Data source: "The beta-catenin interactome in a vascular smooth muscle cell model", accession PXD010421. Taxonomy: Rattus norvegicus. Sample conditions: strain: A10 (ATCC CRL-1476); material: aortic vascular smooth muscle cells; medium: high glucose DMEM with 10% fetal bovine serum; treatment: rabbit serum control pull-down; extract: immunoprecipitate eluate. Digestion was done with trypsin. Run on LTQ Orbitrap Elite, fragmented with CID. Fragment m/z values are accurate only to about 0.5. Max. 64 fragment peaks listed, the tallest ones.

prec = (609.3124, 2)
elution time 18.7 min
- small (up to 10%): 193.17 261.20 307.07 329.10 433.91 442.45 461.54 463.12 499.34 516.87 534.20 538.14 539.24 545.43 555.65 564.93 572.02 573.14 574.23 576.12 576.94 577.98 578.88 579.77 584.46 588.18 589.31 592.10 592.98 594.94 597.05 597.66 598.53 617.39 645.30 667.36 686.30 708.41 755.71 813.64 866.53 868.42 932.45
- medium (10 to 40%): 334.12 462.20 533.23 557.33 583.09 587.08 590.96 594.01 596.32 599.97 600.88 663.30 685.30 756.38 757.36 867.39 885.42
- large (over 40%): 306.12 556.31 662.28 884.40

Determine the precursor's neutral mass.
It comes to 1216.610 Da, via (m/z − 1.00728) × 2.

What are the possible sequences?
{"(+57.02)-YIQAEPPTNK": "strong"}

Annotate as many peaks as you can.
261.20	y2
556.31	y5
685.30	y6
756.38	y7
884.40	y8
499.34	y9 2+
334.12	b2
462.20	b3
533.23	b4
662.28	b5
539.24	y5-NH3
667.36	y6-H2O
867.39	y8-NH3
645.30	b5-NH3
193.17	a1
306.12	a2
463.12	b3 13C
534.20	b4 13C
557.33	y5 13C
663.30	b5 13C
686.30	y6 13C
757.36	y7 13C
868.42	y8-NH3 13C
885.42	y8 13C

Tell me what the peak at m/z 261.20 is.
The ion y2 accounts for m/z 261.20: the last 2 residues (NK), charge 1+.

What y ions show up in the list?
y2, y5, y6, y7, y8 and y9.